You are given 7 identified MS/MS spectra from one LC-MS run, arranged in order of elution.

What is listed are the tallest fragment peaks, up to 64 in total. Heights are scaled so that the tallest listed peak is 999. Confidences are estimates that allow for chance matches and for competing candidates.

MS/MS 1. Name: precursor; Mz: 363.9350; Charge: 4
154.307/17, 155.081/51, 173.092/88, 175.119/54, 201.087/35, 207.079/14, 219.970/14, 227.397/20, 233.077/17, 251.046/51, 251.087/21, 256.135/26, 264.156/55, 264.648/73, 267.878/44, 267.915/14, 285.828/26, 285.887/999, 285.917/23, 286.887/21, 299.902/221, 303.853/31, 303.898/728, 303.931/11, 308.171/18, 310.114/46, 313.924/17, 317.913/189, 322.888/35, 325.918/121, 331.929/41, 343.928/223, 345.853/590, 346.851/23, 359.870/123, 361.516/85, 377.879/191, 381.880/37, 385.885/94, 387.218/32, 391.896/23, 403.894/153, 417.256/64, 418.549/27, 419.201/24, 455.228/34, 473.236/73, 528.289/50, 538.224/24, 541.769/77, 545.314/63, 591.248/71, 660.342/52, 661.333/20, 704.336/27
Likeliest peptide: AEGIHGDLDQNKR
Reliability: 0.90
Close rivals: -
Molecular formula: C59H97N21O22; Calculated monoisotopic mass: 1451.7117 Da; Taxon: Streptococcus pneumoniae; Neutral mass: 1451.711 Da; Order not fixed by the main ion series: A1-E2, G3-I4, G6-D7, N11-K12
Ion assignments:
154.307/17 unassigned, 155.081/51 unassigned, 173.092/88 a2, 175.119/54 y1, 201.087/35 b2, 207.079/14 unassigned, 219.970/14 unassigned, 227.397/20 unassigned, 233.077/17 unassigned, 251.046/51 unassigned, 251.087/21 unassigned, 256.135/26 unassigned, 264.156/55 unassigned, 264.648/73 y4-NH3(2+), 267.878/44 unassigned, 267.915/14 unassigned, 285.828/26 unassigned, 285.887/999 unassigned, 285.917/23 unassigned, 286.887/21 unassigned, 299.902/221 unassigned, 303.853/31 unassigned, 303.898/728 unassigned, 303.931/11 unassigned, 308.171/18 unassigned, 310.114/46 unassigned, 313.924/17 unassigned, 317.913/189 unassigned, 322.888/35 unassigned, 325.918/121 unassigned, 331.929/41 unassigned, 343.928/223 unassigned, 345.853/590 unassigned, 346.851/23 unassigned, 359.870/123 unassigned, 361.516/85 y9(3+), 377.879/191 unassigned, 381.880/37 unassigned, 385.885/94 unassigned, 387.218/32 y6(2+), 391.896/23 unassigned, 403.894/153 unassigned, 417.256/64 y3, 418.549/27 unassigned, 419.201/24 unassigned, 455.228/34 unassigned, 473.236/73 y8(2+), 528.289/50 y4-NH3, 538.224/24 unassigned, 541.769/77 y9(2+), 545.314/63 y4, 591.248/71 unassigned, 660.342/52 y5, 661.333/20 unassigned, 704.336/27 unassigned

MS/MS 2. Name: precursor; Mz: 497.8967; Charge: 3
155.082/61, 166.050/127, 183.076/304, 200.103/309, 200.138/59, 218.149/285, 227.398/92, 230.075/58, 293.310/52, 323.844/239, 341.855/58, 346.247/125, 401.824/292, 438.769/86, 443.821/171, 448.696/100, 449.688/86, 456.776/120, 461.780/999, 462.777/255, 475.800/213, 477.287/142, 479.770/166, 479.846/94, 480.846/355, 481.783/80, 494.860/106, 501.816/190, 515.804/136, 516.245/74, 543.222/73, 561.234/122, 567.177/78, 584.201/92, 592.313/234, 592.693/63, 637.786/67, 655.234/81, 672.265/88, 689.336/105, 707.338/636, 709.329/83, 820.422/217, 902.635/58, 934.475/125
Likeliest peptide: AQEDNNLDDMKAK
Reliability: 0.99
Close rivals: -
Molecular formula: C59H98N18O25S; Calculated monoisotopic mass: 1490.6671 Da; Taxon: Streptococcus pneumoniae; Neutral mass: 1490.668 Da; Order not fixed by the main ion series: A1-Q2, E3-N5, A12-K13
Ion assignments:
155.082/61 unassigned, 166.050/127 unassigned, 183.076/304 b2-NH3, 200.103/309 b2, 200.138/59 y2-H2O, 218.149/285 y2, 227.398/92 unassigned, 230.075/58 unassigned, 293.310/52 unassigned, 323.844/239 unassigned, 341.855/58 unassigned, 346.247/125 y3, 401.824/292 unassigned, 438.769/86 unassigned, 443.821/171 unassigned, 448.696/100 unassigned, 449.688/86 unassigned, 456.776/120 unassigned, 461.780/999 unassigned, 462.777/255 unassigned, 475.800/213 unassigned, 477.287/142 y4, 479.770/166 unassigned, 479.846/94 unassigned, 480.846/355 unassigned, 481.783/80 unassigned, 494.860/106 unassigned, 501.816/190 unassigned, 515.804/136 unassigned, 516.245/74 y9-NH3(2+), 543.222/73 unassigned, 561.234/122 unassigned, 567.177/78 unassigned, 584.201/92 unassigned, 592.313/234 y5, 592.693/63 unassigned, 637.786/67 y11-H2O(2+), 655.234/81 b6-NH3, 672.265/88 b6, 689.336/105 y6-H2O, 707.338/636 y6, 709.329/83 unassigned, 820.422/217 y7, 902.635/58 unassigned, 934.475/125 y8

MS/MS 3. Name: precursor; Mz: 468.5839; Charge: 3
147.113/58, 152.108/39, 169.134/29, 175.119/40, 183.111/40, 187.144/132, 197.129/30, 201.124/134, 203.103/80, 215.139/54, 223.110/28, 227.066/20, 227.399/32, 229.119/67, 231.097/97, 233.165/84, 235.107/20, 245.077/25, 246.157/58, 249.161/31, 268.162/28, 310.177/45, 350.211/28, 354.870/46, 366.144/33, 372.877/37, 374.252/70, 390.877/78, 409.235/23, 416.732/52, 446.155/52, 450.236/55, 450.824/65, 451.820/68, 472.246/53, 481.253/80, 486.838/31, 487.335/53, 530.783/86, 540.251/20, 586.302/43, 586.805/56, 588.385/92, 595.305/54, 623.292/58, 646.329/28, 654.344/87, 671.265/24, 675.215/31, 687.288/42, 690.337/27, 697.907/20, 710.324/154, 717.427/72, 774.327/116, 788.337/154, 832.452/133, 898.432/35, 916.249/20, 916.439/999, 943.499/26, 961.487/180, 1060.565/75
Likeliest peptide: LTEVEDETIKAR
Reliability: 0.99
Close rivals: -
Molecular formula: C59H102N16O23; Calculated monoisotopic mass: 1402.7304 Da; Taxon: Streptococcus pneumoniae; Neutral mass: 1402.730 Da; Order not fixed by the main ion series: L1-T2
Ion assignments:
147.113/58 unassigned, 152.108/39 unassigned, 169.134/29 unassigned, 175.119/40 y1, 183.111/40 unassigned, 187.144/132 a2, 197.129/30 b2-H2O, 201.124/134 unassigned, 203.103/80 unassigned, 215.139/54 b2, 223.110/28 unassigned, 227.066/20 unassigned, 227.399/32 unassigned, 229.119/67 unassigned, 231.097/97 unassigned, 233.165/84 unassigned, 235.107/20 unassigned, 245.077/25 unassigned, 246.157/58 y2, 249.161/31 unassigned, 268.162/28 unassigned, 310.177/45 unassigned, 350.211/28 y6-H2O(2+), 354.870/46 unassigned, 366.144/33 unassigned, 372.877/37 unassigned, 374.252/70 y3, 390.877/78 unassigned, 409.235/23 unassigned, 416.732/52 y7(2+), 446.155/52 unassigned, 450.236/55 unassigned, 450.824/65 unassigned, 451.820/68 unassigned, 472.246/53 y8-H2O(2+), 481.253/80 y8(2+), 486.838/31 unassigned, 487.335/53 y4, 530.783/86 y9(2+), 540.251/20 unassigned, 586.302/43 y10-H2O(2+), 586.805/56 y10-H2O(2+) 13C, 588.385/92 y5, 595.305/54 y10(2+), 623.292/58 unassigned, 646.329/28 unassigned, 654.344/87 unassigned, 671.265/24 unassigned, 675.215/31 unassigned, 687.288/42 unassigned, 690.337/27 unassigned, 697.907/20 unassigned, 710.324/154 unassigned, 717.427/72 y6, 774.327/116 unassigned, 788.337/154 unassigned, 832.452/133 y7, 898.432/35 unassigned, 916.249/20 unassigned, 916.439/999 unassigned, 943.499/26 unassigned, 961.487/180 y8, 1060.565/75 y9

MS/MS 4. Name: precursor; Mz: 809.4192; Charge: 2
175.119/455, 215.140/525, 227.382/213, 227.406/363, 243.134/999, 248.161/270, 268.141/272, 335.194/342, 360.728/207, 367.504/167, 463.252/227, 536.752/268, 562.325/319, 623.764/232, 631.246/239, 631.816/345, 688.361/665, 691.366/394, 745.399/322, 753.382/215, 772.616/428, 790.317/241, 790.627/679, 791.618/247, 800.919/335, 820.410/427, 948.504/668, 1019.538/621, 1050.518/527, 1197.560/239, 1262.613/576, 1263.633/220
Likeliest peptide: LELDQAKEEVQSTK
Reliability: 0.99
Close rivals: -
Molecular formula: C68H116N18O27; Calculated monoisotopic mass: 1616.8257 Da; Taxon: Streptococcus pneumoniae; Neutral mass: 1616.824 Da; Order not fixed by the main ion series: L1-E2, D4-Q5, T13-K14
Ion assignments:
175.119/455 unassigned, 215.140/525 a2, 227.382/213 unassigned, 227.406/363 unassigned, 243.134/999 b2, 248.161/270 y2, 268.141/272 unassigned, 335.194/342 y3, 360.728/207 unassigned, 367.504/167 unassigned, 463.252/227 y4, 536.752/268 unassigned, 562.325/319 y5, 623.764/232 unassigned, 631.246/239 unassigned, 631.816/345 y11(2+), 688.361/665 y12(2+), 691.366/394 y6, 745.399/322 unassigned, 753.382/215 unassigned, 772.616/428 unassigned, 790.317/241 unassigned, 790.627/679 unassigned, 791.618/247 unassigned, 800.919/335 precursor-NH3(2+), 820.410/427 y7, 948.504/668 y8, 1019.538/621 y9, 1050.518/527 unassigned, 1197.560/239 unassigned, 1262.613/576 y11, 1263.633/220 unassigned

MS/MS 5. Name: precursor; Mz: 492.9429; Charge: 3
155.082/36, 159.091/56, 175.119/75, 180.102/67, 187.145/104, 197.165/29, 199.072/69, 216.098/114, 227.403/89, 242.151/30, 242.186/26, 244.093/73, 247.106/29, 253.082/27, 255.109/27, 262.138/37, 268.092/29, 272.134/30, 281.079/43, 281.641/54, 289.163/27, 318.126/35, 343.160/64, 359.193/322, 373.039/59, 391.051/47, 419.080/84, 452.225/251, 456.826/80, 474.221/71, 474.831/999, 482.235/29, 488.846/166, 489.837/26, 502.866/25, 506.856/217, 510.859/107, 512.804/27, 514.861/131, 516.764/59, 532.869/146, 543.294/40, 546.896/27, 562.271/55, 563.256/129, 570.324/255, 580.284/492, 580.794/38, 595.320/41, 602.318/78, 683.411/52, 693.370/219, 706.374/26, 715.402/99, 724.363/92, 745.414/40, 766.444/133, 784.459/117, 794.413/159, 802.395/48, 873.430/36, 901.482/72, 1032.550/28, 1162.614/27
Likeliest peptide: KVINDLTIQYNR
Reliability: 0.99
Close rivals: -
Molecular formula: C65H109N19O20; Calculated monoisotopic mass: 1475.8096 Da; Taxon: Streptococcus pneumoniae; Neutral mass: 1475.807 Da; Order not fixed by the main ion series: K1-D5
Ion assignments:
155.082/36 unassigned, 159.091/56 unassigned, 175.119/75 y1, 180.102/67 unassigned, 187.145/104 unassigned, 197.165/29 unassigned, 199.072/69 unassigned, 216.098/114 unassigned, 227.403/89 unassigned, 242.151/30 unassigned, 242.186/26 unassigned, 244.093/73 unassigned, 247.106/29 unassigned, 253.082/27 unassigned, 255.109/27 unassigned, 262.138/37 unassigned, 268.092/29 unassigned, 272.134/30 y2-NH3, 281.079/43 unassigned, 281.641/54 unassigned, 289.163/27 y2, 318.126/35 unassigned, 343.160/64 int IND, 359.193/322 unassigned, 373.039/59 unassigned, 391.051/47 unassigned, 419.080/84 unassigned, 452.225/251 y3, 456.826/80 unassigned, 474.221/71 unassigned, 474.831/999 unassigned, 482.235/29 unassigned, 488.846/166 unassigned, 489.837/26 unassigned, 502.866/25 unassigned, 506.856/217 unassigned, 510.859/107 unassigned, 512.804/27 unassigned, 514.861/131 unassigned, 516.764/59 unassigned, 532.869/146 unassigned, 543.294/40 unassigned, 546.896/27 unassigned, 562.271/55 y4-H2O, 563.256/129 y4-NH3, 570.324/255 b5, 580.284/492 y4, 580.794/38 unassigned, 595.320/41 unassigned, 602.318/78 unassigned, 683.411/52 b6, 693.370/219 y5, 706.374/26 unassigned, 715.402/99 unassigned, 724.363/92 unassigned, 745.414/40 unassigned, 766.444/133 b7-H2O, 784.459/117 b7, 794.413/159 y6, 802.395/48 unassigned, 873.430/36 unassigned, 901.482/72 unassigned, 1032.550/28 unassigned, 1162.614/27 unassigned

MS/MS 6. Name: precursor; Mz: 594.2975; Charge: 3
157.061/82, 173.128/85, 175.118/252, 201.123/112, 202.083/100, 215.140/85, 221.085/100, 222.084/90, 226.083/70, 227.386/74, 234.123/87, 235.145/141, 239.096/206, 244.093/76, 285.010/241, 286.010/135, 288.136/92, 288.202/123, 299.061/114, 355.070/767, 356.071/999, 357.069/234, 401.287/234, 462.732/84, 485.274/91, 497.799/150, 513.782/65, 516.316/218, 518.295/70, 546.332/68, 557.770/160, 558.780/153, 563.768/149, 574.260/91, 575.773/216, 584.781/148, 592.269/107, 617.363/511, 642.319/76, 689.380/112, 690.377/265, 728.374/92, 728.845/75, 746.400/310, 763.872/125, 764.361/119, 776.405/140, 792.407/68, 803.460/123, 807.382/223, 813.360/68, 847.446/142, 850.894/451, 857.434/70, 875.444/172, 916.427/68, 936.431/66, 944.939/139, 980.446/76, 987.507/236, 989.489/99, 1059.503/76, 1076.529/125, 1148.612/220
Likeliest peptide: VYQNSLSNEETDIIR
Reliability: 0.99
Close rivals: -
Molecular formula: C75H121N21O29; Calculated monoisotopic mass: 1779.8639 Da; Taxon: Streptococcus pneumoniae; Neutral mass: 1779.871 Da; Order not fixed by the main ion series: V1-S5
Ion assignments:
157.061/82 unassigned, 173.128/85 unassigned, 175.118/252 y1, 201.123/112 unassigned, 202.083/100 unassigned, 215.140/85 unassigned, 221.085/100 unassigned, 222.084/90 unassigned, 226.083/70 unassigned, 227.386/74 unassigned, 234.123/87 unassigned, 235.145/141 a2, 239.096/206 unassigned, 244.093/76 unassigned, 285.010/241 unassigned, 286.010/135 unassigned, 288.136/92 unassigned, 288.202/123 y2, 299.061/114 unassigned, 355.070/767 unassigned, 356.071/999 unassigned, 357.069/234 unassigned, 401.287/234 y3, 462.732/84 unassigned, 485.274/91 unassigned, 497.799/150 unassigned, 513.782/65 unassigned, 516.316/218 y4, 518.295/70 unassigned, 546.332/68 unassigned, 557.770/160 unassigned, 558.780/153 unassigned, 563.768/149 unassigned, 574.260/91 b5-H2O, 575.773/216 unassigned, 584.781/148 unassigned, 592.269/107 b5, 617.363/511 y5, 642.319/76 unassigned, 689.380/112 unassigned, 690.377/265 unassigned, 728.374/92 unassigned, 728.845/75 unassigned, 746.400/310 y6, 763.872/125 unassigned, 764.361/119 unassigned, 776.405/140 unassigned, 792.407/68 unassigned, 803.460/123 unassigned, 807.382/223 unassigned, 813.360/68 unassigned, 847.446/142 unassigned, 850.894/451 unassigned, 857.434/70 y7-H2O, 875.444/172 y7, 916.427/68 unassigned, 936.431/66 unassigned, 944.939/139 unassigned, 980.446/76 unassigned, 987.507/236 unassigned, 989.489/99 y8, 1059.503/76 y9-NH3, 1076.529/125 y9, 1148.612/220 unassigned

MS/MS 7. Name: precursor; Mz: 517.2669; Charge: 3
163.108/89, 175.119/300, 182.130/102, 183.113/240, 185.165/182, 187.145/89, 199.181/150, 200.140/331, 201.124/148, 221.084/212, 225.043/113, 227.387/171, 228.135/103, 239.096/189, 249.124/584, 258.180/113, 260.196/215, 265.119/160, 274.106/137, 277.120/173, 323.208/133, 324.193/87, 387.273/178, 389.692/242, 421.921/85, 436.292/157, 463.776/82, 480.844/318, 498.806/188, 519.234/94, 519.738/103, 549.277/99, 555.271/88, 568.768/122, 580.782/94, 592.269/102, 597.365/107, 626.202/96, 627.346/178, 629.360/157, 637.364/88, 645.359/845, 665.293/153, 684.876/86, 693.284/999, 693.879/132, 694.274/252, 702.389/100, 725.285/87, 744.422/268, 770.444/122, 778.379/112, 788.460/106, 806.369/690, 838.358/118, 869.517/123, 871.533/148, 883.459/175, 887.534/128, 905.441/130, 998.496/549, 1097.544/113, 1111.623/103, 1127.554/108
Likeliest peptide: YERDEIVEELVR
Reliability: 0.99
Close rivals: -
Molecular formula: C67H108N18O24; Calculated monoisotopic mass: 1548.7784 Da; Taxon: Streptococcus pneumoniae; Neutral mass: 1548.779 Da; Order not fixed by the main ion series: E2-E5, L10-V11
Ion assignments:
163.108/89 unassigned, 175.119/300 y1, 182.130/102 unassigned, 183.113/240 unassigned, 185.165/182 unassigned, 187.145/89 unassigned, 199.181/150 unassigned, 200.140/331 unassigned, 201.124/148 unassigned, 221.084/212 unassigned, 225.043/113 unassigned, 227.387/171 unassigned, 228.135/103 unassigned, 239.096/189 unassigned, 249.124/584 unassigned, 258.180/113 unassigned, 260.196/215 unassigned, 265.119/160 a2, 274.106/137 b4-NH3(2+), 277.120/173 unassigned, 323.208/133 unassigned, 324.193/87 unassigned, 387.273/178 y3, 389.692/242 unassigned, 421.921/85 unassigned, 436.292/157 unassigned, 463.776/82 unassigned, 480.844/318 unassigned, 498.806/188 unassigned, 519.234/94 unassigned, 519.738/103 unassigned, 549.277/99 unassigned, 555.271/88 unassigned, 568.768/122 unassigned, 580.782/94 unassigned, 592.269/102 unassigned, 597.365/107 unassigned, 626.202/96 unassigned, 627.346/178 y5-H2O, 629.360/157 unassigned, 637.364/88 unassigned, 645.359/845 y5, 665.293/153 a5, 684.876/86 unassigned, 693.284/999 b5, 693.879/132 y11(2+), 694.274/252 unassigned, 702.389/100 unassigned, 725.285/87 unassigned, 744.422/268 y6, 770.444/122 unassigned, 778.379/112 a6, 788.460/106 unassigned, 806.369/690 b6, 838.358/118 unassigned, 869.517/123 unassigned, 871.533/148 unassigned, 883.459/175 unassigned, 887.534/128 unassigned, 905.441/130 b7, 998.496/549 unassigned, 1097.544/113 unassigned, 1111.623/103 unassigned, 1127.554/108 unassigned

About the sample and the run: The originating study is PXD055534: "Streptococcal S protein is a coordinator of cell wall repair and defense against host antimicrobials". The specimen is from Streptococcus pneumoniae D39. Cells grown in C+Y to OD600 0.2, detergent lysis and sonication, GFP-Trap pull-down; on-bead miST digestion (deoxycholate, chloroacetamide, Trypsin/LysC), SCX desalting; LC-MS/MS on Orbitrap Exploris 480. Digestion was done with trypsin. The instrument in this experiment was Orbitrap Exploris 480.